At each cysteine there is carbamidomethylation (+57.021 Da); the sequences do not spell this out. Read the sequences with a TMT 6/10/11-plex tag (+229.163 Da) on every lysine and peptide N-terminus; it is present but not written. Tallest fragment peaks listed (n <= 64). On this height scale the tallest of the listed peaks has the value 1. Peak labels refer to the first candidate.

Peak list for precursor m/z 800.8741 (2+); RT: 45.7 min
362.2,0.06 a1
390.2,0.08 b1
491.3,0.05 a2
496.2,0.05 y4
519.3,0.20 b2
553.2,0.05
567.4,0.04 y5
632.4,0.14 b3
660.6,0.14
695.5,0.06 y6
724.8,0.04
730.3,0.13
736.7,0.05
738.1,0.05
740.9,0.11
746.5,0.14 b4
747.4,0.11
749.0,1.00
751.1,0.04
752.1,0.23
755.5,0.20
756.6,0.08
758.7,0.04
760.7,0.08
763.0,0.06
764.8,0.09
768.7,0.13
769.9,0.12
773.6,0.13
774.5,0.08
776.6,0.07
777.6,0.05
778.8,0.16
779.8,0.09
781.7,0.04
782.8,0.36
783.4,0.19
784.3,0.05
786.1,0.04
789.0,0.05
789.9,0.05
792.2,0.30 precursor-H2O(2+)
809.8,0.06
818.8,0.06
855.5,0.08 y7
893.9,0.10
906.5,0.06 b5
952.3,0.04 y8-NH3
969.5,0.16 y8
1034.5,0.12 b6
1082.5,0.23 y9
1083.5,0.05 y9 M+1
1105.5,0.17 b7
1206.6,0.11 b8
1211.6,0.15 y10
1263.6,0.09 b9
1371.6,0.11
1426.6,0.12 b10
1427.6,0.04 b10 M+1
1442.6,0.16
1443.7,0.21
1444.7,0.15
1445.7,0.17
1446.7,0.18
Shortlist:
* CELNCQATGYR [99%]
Precursor mass error: -0.0 ppm
Matched intensity: 33%
Bond coverage: 10 of 10
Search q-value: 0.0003
From protein: Thrombospondin type-1 domain-containing protein 4 (Thsd4, Q3UTY6)
Location: 345-355
Residues the ladder does not order: none

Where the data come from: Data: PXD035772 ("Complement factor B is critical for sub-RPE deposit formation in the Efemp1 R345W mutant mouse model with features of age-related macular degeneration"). Source species: Mus musculus. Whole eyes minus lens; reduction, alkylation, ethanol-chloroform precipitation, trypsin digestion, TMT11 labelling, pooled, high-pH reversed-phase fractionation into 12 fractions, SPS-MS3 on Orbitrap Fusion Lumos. The digest was prepared with trypsin. The instrument in this experiment was Orbitrap Fusion Lumos; ions were fragmented by CID. Fragments were measured at unit resolution, so match them within 0.5 m/z.